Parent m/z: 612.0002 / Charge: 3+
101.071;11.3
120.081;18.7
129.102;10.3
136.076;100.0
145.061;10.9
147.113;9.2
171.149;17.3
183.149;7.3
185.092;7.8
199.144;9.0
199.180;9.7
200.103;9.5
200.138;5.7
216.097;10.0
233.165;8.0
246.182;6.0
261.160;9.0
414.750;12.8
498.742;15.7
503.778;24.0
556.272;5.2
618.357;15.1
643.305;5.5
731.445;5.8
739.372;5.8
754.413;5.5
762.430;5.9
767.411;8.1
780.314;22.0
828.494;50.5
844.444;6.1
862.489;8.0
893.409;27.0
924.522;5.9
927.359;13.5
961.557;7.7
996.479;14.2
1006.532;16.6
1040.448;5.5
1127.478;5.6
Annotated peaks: [(618.357, "y5"), (731.445, "y6 +L"), (828.494, "y7 +P"), (414.750, "y7^2"), (893.409, "b8"), (101.071, "immonium Q")]
Match: DNDGHLQLIPLTTIQR
Confidence in the match: 0.90
Mods: none
Formula: C79H132N24O26
Calculated monoisotopic mass: 1832.9745 Da
Bond coverage: 4 of 15
Protein match: site-specific DNA-methyltransferase (adenine-specific) (DWX27_01965, A0A412PJZ8)
Neutral mass: 1832.979 Da

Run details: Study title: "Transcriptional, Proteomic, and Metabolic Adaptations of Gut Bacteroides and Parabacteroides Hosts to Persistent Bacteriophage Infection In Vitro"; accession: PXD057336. Digestion of the proteins employed trypsin. Fragmentation was carried out by HCD, with Orbitrap Exploris 480 as the instrument.